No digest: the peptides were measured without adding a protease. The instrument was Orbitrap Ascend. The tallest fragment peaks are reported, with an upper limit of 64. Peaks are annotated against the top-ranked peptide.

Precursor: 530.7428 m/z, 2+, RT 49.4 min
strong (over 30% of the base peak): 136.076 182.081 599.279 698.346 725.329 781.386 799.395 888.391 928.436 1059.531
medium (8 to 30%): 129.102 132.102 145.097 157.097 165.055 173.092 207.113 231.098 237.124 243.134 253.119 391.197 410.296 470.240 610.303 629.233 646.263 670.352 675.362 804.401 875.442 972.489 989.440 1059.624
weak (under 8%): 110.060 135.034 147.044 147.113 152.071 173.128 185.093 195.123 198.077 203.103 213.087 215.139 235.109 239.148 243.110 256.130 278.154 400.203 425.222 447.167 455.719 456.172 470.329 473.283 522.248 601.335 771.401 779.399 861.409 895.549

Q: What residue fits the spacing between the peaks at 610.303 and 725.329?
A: Observed difference: 115.026. Matching residue: aspartate (D). Residue mass: 115.027.

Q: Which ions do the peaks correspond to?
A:
y(1) +K: 147.11
y(2) +M: 278.15
y(3) +F: 425.22
y(5) +GQ: 610.30
y(6) +D: 725.33
y(7) +Y: 888.39
y(8) +T: 989.44
b(2) +AT: 173.09
y(1)-H2O: 129.10
a(2): 145.10
imm Y: 136.08

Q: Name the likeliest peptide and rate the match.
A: ATYDGQFMK
Chance of being right: 0.99

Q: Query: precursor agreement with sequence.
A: The calculated value is m/z 530.7420, and the resulting error is +1.4 ppm.